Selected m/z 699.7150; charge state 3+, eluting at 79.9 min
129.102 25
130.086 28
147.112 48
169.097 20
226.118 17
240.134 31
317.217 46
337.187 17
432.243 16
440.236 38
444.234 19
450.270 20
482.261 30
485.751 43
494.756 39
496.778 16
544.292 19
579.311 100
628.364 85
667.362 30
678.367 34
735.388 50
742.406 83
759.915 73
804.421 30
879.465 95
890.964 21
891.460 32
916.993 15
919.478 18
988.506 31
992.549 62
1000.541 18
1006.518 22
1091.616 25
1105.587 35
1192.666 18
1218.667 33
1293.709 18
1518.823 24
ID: PPAALEPQTTVIHNPVDGIK
Chance of being right: 99%
Next best: none found
Modifications: none; Formula: C94H153N25O29; Intensity explained: 90%; Cleavages seen: 15 of 19; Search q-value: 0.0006; Source protein: Calcium/calmodulin-dependent protein kinase type II subunit beta (CAMK2B, Q13554); Measured neutral mass: 2096.123 Da
Marked peaks:
129.102 25 <y1-H2O>
130.086 28 <y1-NH3>
147.112 48 <y1>
169.097 20 <int. PA>
226.118 17 <int. PQ>
240.134 31 <int. PAA>
317.217 46 <y3>
337.187 17 <b4>
432.243 16 <y4>
440.236 38 <y8^2>
444.234 19 <?>
450.270 20 <b5>
482.261 30 <int. PAALE>
485.751 43 <?>
494.756 39 <?>
496.778 16 <y9^2>
544.292 19 <?>
579.311 100 <b6>
628.364 85 <y6>
667.362 30 <y19^3>
678.367 34 <b13^2>
735.388 50 <b14^2>
742.406 83 <y7>
759.915 73 <y14^2>
804.421 30 <b8>
879.465 95 <y8>
890.964 21 <b17^2>
891.460 32 <b17^2 13C>
916.993 15 <?>
919.478 18 <b18^2>
988.506 31 <b10-H2O>
992.549 62 <y9>
1000.541 18 <y19^2>
1006.518 22 <b10>
1091.616 25 <y10>
1105.587 35 <b11>
1192.666 18 <y11>
1218.667 33 <b12>
1293.709 18 <y12>
1518.823 24 <y14>

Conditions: Sample organism: Homo sapiens. Conditions of this sample: material: frontal cortex; clinical group: Alzheimer's disease. Proteins were cut into peptides with trypsin. Spectra from Orbitrap Eclipse, fragmentation method HCD.